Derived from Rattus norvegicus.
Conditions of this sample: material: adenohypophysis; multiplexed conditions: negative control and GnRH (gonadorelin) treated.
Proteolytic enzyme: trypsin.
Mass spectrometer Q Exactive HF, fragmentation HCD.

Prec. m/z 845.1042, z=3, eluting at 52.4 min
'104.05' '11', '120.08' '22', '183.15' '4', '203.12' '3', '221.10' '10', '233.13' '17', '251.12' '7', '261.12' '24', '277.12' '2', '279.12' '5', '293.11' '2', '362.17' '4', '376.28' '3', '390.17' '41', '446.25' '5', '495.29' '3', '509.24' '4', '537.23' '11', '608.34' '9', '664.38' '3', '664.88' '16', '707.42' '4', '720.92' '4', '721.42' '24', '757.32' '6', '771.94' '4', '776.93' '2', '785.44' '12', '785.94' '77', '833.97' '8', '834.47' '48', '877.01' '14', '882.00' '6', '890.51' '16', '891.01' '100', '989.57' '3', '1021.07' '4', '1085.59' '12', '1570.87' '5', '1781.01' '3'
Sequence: [TMT6plex]-TAADAPAIM[Oxidation]NWDLFFTM[Oxidation]K[TMT6plex], 60%; [TMT6plex]-SEPAVGPPRGLGDHSSSRTSPGR, 15%; something unlisted, 25%
Matched peaks for the leading candidate:
'104.05' '11' = immonium M, '120.08' '22' = immonium F, '183.15' '4' = unassigned, '203.12' '3' = unassigned, '221.10' '10' = unassigned, '233.13' '17' = unassigned, '251.12' '7' = unassigned, '261.12' '24' = unassigned, '277.12' '2' = unassigned, '279.12' '5' = unassigned, '293.11' '2' = unassigned, '362.17' '4' = unassigned, '376.28' '3' = y1, '390.17' '41' = unassigned, '446.25' '5' = unassigned, '495.29' '3' = unassigned, '509.24' '4' = unassigned, '537.23' '11' = unassigned, '608.34' '9' = unassigned, '664.38' '3' = unassigned, '664.88' '16' = unassigned, '707.42' '4' = y4-CH4SO, '720.92' '4' = unassigned, '721.42' '24' = unassigned, '757.32' '6' = unassigned, '771.94' '4' = unassigned, '776.93' '2' = unassigned, '785.44' '12' = unassigned, '785.94' '77' = unassigned, '833.97' '8' = unassigned, '834.47' '48' = unassigned, '877.01' '14' = unassigned, '882.00' '6' = unassigned, '890.51' '16' = unassigned, '891.01' '100' = unassigned, '989.57' '3' = unassigned, '1021.07' '4' = unassigned, '1085.59' '12' = unassigned, '1570.87' '5' = unassigned, '1781.01' '3' = unassigned